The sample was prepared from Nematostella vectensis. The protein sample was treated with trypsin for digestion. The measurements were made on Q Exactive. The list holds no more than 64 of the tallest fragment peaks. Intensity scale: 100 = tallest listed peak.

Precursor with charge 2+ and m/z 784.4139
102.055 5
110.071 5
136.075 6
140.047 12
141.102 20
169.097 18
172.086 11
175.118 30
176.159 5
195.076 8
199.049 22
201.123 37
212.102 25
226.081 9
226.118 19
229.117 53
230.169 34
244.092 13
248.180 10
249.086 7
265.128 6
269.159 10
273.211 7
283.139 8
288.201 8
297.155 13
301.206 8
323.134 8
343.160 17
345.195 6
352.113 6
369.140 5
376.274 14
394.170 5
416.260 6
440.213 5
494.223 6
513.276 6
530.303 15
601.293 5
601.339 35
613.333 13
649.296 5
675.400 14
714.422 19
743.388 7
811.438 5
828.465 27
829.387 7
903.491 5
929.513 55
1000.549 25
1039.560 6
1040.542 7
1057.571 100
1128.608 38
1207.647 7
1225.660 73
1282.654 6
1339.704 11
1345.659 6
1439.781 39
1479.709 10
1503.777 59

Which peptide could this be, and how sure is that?
VENPAGATNLANQLR
P(correct): 99%

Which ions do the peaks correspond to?
102.055 immonium E, 141.102 int(PA-CO), 169.097 int(PA), 175.118 y1, 201.123 a2, 212.102 int(NP), 226.081 int(EN-H2O), 226.118 int(PAG), 229.117 b2, 244.092 int(EN), 283.139 int(NPA), 288.201 y2, 297.155 int(PAGA), 343.160 b3, 416.260 y3, 440.213 b4, 494.223 b5-NH3, 513.276 y4-NH3, 530.303 y4, 601.339 y5, 613.333 y12^2, 714.422 y6, 811.438 y7-NH3, 828.465 y7, 929.513 y8, 1000.549 y9, 1039.560 y10-H2O, 1040.542 y10-NH3, 1057.571 y10, 1128.608 y11, 1207.647 y12-H2O, 1225.660 y12, 1339.704 y13

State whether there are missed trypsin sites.
The peptide contains none.

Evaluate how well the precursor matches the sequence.
m/z (calc) = 784.4130; error = +1.2 ppm.